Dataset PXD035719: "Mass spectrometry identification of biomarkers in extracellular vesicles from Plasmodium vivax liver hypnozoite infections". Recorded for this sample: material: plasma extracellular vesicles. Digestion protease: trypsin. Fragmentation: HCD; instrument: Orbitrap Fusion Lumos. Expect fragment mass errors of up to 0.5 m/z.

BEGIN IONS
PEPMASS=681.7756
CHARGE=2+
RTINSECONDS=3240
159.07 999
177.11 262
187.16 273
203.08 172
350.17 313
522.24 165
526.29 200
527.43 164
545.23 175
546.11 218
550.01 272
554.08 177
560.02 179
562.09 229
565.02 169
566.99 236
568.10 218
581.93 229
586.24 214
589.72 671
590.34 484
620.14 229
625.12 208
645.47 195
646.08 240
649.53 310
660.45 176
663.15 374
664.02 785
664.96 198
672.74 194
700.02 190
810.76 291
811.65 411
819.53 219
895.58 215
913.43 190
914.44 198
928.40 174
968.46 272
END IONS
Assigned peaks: 159.07 is y2-H2O, 968.46 is b9, 177.11 is y2, 562.09 is b6, 672.74 is precursor-H2O(2+), 545.23 is b6-NH3, 203.08 is b2
Hits:
- SDSSGQYENFAAS (leaning)
Measured neutral mass: 1361.537 Da